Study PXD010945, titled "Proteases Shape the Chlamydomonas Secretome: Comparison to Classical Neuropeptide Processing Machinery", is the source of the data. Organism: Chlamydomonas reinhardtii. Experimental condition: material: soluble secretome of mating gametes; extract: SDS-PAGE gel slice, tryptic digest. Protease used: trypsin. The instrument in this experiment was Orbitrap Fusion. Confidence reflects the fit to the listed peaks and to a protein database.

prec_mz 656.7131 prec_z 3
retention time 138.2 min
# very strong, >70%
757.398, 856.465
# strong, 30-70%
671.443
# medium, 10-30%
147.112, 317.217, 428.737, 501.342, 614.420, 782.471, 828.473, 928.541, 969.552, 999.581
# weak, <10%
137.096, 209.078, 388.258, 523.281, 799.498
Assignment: AGRPFVEVLAEQGILAGIK (confident)
Modified residues: none | Monoisotopic mass: 1967.1204 Da | Error: -1.5 ppm | Cleavages seen: 11 of 18 | Taxon: Chlamydomonas reinhardtii
Ion assignments:
* 757.398 = b7
* 856.465 = b8
* 671.443 = y7
* 928.541 = y9
* 969.552 = b9
* 999.581 = y10
* 428.737 = b8^2+
* 828.473 = a8
* 614.420 = y6
* 317.217 = y3
* 147.112 = y1
* 501.342 = y5
* 782.471 = y8-NH3
* 388.258 = y4
* 799.498 = y8